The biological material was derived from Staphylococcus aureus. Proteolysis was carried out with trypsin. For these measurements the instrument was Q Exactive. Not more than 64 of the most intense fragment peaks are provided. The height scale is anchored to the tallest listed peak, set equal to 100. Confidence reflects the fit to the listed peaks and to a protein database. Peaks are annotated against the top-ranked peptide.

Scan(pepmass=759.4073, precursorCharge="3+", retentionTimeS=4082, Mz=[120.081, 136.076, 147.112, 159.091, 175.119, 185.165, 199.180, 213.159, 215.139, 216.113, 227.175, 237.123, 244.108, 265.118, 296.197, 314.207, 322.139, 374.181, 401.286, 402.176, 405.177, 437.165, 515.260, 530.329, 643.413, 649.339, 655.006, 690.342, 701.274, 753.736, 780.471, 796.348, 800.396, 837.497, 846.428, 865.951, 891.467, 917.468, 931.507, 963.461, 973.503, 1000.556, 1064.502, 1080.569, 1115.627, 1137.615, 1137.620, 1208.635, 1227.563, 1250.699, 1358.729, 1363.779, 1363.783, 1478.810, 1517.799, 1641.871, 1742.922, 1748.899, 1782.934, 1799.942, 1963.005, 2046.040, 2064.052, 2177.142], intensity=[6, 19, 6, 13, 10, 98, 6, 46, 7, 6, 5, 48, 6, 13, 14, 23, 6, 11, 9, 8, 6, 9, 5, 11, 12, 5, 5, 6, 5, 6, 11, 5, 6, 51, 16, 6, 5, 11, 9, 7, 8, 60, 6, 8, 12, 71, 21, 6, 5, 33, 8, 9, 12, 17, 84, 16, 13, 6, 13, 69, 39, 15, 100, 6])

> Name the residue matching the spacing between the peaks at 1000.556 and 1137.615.
Delta = 137.059; match: histidine (H) (residue mass 137.059).

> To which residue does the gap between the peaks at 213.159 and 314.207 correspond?
The peaks are 101.048 apart, matching threonine (T) with residue mass 101.048.

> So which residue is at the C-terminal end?
Arginine, R.

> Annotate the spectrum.
136.08 is imm Y, 175.12 is y1, 185.17 is a2, 199.18 is internal LL-28, 213.16 is b2, 215.14 is internal IT, 227.18 is internal LL, 237.12 is internal TY-28, 265.12 is internal TY, 296.20 is b3-18, 314.21 is b3, 322.14 is internal TYG, 401.29 is y3, 437.17 is internal GTYD, 530.33 is y4, 643.41 is y5, 655.01 is y16^3+, 753.74 is prec-17^3+, 780.47 is y6, 837.50 is y7, 891.47 is y15-18^2+, 1000.56 is y8, 1137.62 is y9, 1250.70 is y10, 1363.78 is y11, 1478.81 is y12, 1641.87 is y13, 1742.92 is y14, 1799.94 is y15, 1963.01 is y16, 2046.04 is y17-18, 2064.05 is y17, 2177.14 is y18

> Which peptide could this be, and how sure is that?
VITYGTYDLLHYGHIELLR
Chance of being right: 99%